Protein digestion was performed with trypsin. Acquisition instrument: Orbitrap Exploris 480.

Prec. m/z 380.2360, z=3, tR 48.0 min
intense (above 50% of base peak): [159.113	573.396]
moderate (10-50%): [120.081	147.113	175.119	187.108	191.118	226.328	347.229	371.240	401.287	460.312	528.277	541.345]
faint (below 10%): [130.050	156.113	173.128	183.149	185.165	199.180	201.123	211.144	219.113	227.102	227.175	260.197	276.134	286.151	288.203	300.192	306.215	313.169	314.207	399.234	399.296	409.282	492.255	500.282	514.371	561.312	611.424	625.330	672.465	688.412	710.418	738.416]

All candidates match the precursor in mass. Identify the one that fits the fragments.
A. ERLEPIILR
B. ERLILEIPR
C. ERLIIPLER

A
Looking at matched b and y ions, we get 12 for A, 3 for B and 3 for C.

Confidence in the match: 0.99
Fragment ions:
m/z 175.12: y_1
m/z 288.20: y_2
m/z 401.29: y_3
m/z 514.37: y_4
m/z 611.42: y_5
m/z 306.22: y_5^2
m/z 286.15: b_2
m/z 399.23: b_3
m/z 528.28: b_4
m/z 625.33: b_5
m/z 313.17: b_5^2
m/z 738.42: b_6
m/z 191.12: b_3-H2O^2
m/z 371.24: a_3
m/z 500.28: a_4
m/z 710.42: a_6